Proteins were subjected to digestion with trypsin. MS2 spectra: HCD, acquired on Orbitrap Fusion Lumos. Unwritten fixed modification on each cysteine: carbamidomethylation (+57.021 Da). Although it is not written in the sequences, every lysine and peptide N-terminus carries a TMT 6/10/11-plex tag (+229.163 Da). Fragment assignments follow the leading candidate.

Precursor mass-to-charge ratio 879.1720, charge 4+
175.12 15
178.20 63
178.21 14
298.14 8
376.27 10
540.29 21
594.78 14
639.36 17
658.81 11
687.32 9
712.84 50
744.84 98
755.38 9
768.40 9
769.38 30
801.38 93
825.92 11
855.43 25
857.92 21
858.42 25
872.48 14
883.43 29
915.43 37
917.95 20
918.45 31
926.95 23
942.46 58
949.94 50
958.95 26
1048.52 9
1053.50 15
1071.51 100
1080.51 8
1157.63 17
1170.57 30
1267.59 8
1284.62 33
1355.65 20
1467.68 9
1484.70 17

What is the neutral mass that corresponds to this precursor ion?
Neutral mass = 4 × (m/z − 1.00728) = 3512.659 Da.

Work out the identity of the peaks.
- y1 +R, 175.12
- y4 +HVE, 540.29
- y5 +V, 639.36
- y6 +E, 768.40
- y7 +S, 855.43
- y8 +S, 942.46
- y9 +E, 1071.51
- y10 +V, 1170.57
- y11 +N, 1284.62
- y12 +A, 1355.65
- y13 +E, 1484.70
- b8 2+, 594.78
- b9 2+ +Q, 658.81
- b10 2+ +G, 687.32
- b11 2+ +D, 744.84
- b12 2+ +L, 801.38
- b13 2+ +I, 857.92
- b14 2+ +D, 915.43
- b15 2+ +S, 958.95
- y9-H2O, 1053.50
- y11-NH3, 1267.59
- y13-NH3, 1467.68
- b6-CH4SO, 872.48
- b15-H2O 2+, 949.94
- b13 2+ M+1, 858.42

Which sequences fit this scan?
DLAM[Oxidation]M[Oxidation]IHDQGDLIDSIEANVESSEVHVER (secure, 99%)

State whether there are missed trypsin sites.
No site was missed.

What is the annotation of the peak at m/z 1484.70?
The ion at m/z 1484.70 is y13, corresponding to the last 13 residues (EANVESSEVHVER), charge 1+.

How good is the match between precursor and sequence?
Expected m/z 879.1723; deviation -0.4 ppm.

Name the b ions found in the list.
b8, b9, b10, b11, b12, b13, b14 and b15.